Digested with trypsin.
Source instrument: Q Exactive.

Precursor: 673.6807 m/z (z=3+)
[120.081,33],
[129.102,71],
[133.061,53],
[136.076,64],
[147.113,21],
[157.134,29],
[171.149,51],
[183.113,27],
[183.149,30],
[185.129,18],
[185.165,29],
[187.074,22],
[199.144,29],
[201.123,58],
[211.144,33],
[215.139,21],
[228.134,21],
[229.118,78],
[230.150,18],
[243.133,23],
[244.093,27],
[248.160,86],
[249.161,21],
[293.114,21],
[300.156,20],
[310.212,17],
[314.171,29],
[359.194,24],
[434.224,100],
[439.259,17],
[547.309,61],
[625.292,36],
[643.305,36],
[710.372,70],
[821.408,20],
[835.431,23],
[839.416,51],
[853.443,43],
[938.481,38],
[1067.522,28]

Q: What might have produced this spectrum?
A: VVDQGGSPLVEVEYLGETK
Assignment confidence: 0.99

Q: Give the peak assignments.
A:
* 147.113 = y1+
* 248.160 = y2+
* 434.224 = y4+
* 547.309 = y5+
* 710.372 = y6+
* 839.416 = y7+
* 938.481 = y8+
* 1067.522 = y9+
* 199.144 = b2+
* 314.171 = b3+
* 643.305 = b7+
* 853.443 = b9+
* 129.102 = y1-H2O+
* 230.150 = y2-H2O+
* 359.194 = y3-H2O+
* 821.408 = y7-H2O+
* 625.292 = b7-H2O+
* 835.431 = b9-H2O+
* 171.149 = a2+
* 183.149 = int(PL-CO)
* 201.123 = int(VE-CO)
* 211.144 = int(PL)
* 229.118 = int(VE)
* 244.093 = int(DQ)
* 293.114 = int(EY)
* 300.156 = int(LGE)
* 310.212 = int(PLV)
* 439.259 = int(PLVE)
* 136.076 = immonium Y

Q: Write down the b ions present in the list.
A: b2, b3, b7 and b9.